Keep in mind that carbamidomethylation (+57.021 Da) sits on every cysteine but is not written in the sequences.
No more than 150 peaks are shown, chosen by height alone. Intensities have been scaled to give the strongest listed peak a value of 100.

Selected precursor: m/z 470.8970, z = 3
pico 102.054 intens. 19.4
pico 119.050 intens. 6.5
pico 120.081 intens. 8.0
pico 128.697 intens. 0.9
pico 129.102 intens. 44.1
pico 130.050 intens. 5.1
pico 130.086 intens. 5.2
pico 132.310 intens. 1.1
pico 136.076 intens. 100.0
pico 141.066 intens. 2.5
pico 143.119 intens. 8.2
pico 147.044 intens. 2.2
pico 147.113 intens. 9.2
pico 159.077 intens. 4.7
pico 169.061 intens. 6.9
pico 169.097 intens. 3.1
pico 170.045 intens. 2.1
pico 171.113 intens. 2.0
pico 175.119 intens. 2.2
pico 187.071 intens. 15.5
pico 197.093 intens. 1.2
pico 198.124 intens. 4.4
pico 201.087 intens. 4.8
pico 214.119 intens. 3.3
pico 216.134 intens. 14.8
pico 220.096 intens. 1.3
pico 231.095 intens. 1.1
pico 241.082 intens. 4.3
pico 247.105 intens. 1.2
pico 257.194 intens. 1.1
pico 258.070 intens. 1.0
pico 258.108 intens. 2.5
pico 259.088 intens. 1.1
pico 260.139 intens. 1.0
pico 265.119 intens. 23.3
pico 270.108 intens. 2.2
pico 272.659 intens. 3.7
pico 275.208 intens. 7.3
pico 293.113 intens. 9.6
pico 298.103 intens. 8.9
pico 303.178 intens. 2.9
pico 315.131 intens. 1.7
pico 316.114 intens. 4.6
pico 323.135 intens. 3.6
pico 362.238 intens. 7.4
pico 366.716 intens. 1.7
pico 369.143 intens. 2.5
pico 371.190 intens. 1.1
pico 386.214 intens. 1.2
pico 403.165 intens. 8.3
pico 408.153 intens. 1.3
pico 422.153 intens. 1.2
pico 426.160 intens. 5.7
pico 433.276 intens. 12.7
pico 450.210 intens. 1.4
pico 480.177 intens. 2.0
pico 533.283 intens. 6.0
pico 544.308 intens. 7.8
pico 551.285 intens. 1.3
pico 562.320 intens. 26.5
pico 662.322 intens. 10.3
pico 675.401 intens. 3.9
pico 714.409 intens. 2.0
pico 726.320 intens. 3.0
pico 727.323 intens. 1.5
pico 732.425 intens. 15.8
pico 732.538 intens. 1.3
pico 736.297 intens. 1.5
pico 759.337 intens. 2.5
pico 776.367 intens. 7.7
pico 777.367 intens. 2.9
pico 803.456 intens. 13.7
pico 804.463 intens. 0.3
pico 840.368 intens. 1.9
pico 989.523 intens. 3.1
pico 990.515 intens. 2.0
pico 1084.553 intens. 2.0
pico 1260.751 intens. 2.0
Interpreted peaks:
- y_1 +K, 147.113
- y_2 +K, 275.208
- y_3 +S, 362.238
- y_4 +A, 433.276
- y_5 +E, 562.320
- y_6 +I, 675.401
- y_7 +G, 732.425
- y_7²⁺, 366.716
- y_8 +A, 803.456
- y_10 +GE, 989.523
- b_2 +YE, 293.113
- b_3 +E, 422.153
- y_1-H2O, 129.102
- y_1-NH3, 130.086
- y_2-H2O, 257.194
- y_5-H2O, 544.308
- y_5-H2O²⁺, 272.659
- y_7-H2O, 714.409
- a_2, 265.119
- int. AS-H2O, 141.066
- int. GI-CO, 143.119
- int. AS, 159.077
- int. EG-H2O, 169.061
- int. GI, 171.113
- int. EG, 187.071
- int. SK-H2O, 198.124
- int. EA, 201.087
- int. SK, 216.134
- int. GEA, 258.108
- int. EEG-H2O, 298.103
- int. GEAG, 315.131
- int. EEG, 316.114
- int. EAGI, 371.190
- Imm-E, 102.054
- Imm-Y, 136.076
- y_8 M+1, 804.463
Sequence: YEEGEAGIEASKK
Certainty: high
PTMs: none
Precursor error: +1.2 ppm
Bond coverage: 10 of 12
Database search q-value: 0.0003
From protein: Glutamate mutase epsilon subunit (glmE, S6A3L8)
Protein positions: 104-116
Observed mass: 1409.669 Da
Stretches of unproven order: Y1-E2, G4-E5

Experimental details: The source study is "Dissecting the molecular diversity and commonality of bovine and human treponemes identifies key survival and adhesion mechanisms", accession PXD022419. The sample was digested using trypsin. What were the spectra measured on? Q Exactive.